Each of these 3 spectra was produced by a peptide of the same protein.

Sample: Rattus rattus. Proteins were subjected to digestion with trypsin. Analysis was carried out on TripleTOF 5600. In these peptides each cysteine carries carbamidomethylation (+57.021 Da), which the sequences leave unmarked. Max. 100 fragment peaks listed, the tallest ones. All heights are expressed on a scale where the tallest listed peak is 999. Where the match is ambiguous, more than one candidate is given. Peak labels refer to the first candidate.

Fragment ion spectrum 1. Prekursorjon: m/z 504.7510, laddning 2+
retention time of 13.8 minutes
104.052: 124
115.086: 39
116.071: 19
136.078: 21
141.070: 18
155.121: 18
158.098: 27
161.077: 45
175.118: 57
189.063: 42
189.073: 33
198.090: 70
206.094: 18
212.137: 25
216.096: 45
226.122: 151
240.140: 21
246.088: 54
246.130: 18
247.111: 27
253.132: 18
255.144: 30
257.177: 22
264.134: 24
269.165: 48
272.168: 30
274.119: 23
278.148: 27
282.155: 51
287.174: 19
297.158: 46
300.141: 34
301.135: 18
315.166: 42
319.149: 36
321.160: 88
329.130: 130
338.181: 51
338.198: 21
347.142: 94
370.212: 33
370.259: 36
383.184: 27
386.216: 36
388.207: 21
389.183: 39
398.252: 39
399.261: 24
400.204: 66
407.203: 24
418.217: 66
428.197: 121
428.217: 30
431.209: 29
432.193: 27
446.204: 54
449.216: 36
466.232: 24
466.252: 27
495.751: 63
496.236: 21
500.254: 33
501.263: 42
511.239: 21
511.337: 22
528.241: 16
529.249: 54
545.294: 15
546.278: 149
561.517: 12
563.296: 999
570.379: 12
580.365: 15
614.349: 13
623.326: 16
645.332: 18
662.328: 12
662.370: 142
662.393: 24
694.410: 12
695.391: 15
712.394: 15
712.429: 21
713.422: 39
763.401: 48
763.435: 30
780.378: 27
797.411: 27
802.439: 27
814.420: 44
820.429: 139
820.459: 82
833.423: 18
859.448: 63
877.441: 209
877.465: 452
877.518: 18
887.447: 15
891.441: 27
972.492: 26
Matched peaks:
- 175.118: y1
- 338.181: y2
- 466.232: y3
- 563.296: y4
- 282.155: y4++
- 662.370: y5
- 763.401: y6
- 820.429: y7
- 877.441: y8
- 246.088: b3
- 347.142: b4
- 446.204: b5
- 321.160: y2-NH3
- 449.216: y3-NH3
- 645.332: y5-NH3
- 859.448: y8-H2O
- 329.130: b4-H2O
- 428.197: b5-H2O
- 161.077: a2
- 495.751: parent-H2O++
- 496.236: parent-NH3++
- 216.096: internal-GGT
- 315.166: internal-GGTV
- 389.183: internal-PQY
- 104.052: immonium M
- 136.078: immonium Y
Top hit: MGGTVPQYR
P(correct): 99%
Also possible: none

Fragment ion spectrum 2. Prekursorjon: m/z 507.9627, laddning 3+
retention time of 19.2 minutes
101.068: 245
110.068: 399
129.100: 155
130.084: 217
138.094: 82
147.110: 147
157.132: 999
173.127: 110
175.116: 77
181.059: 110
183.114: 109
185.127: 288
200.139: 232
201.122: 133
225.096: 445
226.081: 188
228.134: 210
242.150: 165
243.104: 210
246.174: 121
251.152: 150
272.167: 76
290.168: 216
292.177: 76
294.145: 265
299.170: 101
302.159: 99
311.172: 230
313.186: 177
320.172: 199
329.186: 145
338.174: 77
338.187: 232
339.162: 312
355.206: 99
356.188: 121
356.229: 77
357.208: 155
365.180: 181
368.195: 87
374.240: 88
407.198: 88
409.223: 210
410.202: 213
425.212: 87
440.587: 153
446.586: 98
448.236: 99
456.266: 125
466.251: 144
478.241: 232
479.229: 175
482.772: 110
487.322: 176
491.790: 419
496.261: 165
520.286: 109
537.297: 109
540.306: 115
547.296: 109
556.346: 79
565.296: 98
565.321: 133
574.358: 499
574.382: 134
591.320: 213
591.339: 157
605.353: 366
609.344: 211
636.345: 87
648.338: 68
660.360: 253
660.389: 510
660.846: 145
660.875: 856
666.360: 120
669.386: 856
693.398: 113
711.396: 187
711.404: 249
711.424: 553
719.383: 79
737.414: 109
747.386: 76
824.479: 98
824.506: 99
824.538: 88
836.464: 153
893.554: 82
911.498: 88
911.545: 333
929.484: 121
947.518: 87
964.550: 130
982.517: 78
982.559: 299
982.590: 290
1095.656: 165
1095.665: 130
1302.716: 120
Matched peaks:
- 374.240: y3
- 487.322: y4
- 574.358: y5
- 711.424: y6
- 824.506: y7
- 911.545: y8
- 456.266: y8++
- 982.559: y9
- 491.790: y9++
- 1095.656: y10
- 605.353: y11++
- 669.386: y12++
- 185.127: b2
- 313.186: b3
- 540.306: b5
- 356.229: y3-H2O
- 357.208: y3-NH3
- 556.346: y5-H2O
- 693.398: y6-H2O
- 964.550: y9-H2O
- 660.875: y12-NH3++
- 409.223: b4-H2O
- 410.202: b4-NH3
- 466.251: b9-NH3++
- 157.132: a2
Top hit: AIQNLASIHSLQVK
P(correct): 99%
Also possible: none

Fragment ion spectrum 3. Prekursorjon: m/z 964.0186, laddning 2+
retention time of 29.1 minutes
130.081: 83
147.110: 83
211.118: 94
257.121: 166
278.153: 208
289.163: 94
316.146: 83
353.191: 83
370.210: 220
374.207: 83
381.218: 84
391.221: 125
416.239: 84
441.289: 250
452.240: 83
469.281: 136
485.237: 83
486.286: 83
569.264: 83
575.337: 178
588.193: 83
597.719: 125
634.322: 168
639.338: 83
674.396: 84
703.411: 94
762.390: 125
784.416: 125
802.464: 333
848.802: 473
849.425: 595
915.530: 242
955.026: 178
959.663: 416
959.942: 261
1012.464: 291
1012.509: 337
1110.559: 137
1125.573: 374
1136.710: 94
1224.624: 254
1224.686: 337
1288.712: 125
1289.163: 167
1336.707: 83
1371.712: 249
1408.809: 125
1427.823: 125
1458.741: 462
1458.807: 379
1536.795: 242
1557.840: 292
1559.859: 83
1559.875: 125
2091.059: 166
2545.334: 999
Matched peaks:
- 278.153: y2
- 634.322: y5
- 762.390: y6
- 849.425: y7
- 1012.464: y8
- 1125.573: y9
- 1224.624: y10
- 1371.712: y11
- 1458.741: y12
- 257.121: b3
- 370.210: b4
- 469.281: b5
- 802.464: b8
- 915.530: b9
- 1536.795: b14
- 374.207: y3-NH3
- 353.191: b4-NH3
- 485.237: internal-QDQI
Top hit: AQGLVSFVIYSQDQIMK
P(correct): 99%
Also possible: none

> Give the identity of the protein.
Glycine N-acyltransferase (Glyat, Q5PQT3, Rattus norvegicus).

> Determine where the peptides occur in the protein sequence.
AIQNLASIHSLQVK (114-127), MGGTVPQYR (230-238), AQGLVSFVIYSQDQIMK (239-255).

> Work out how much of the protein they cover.
40 of its 296 residues (14%).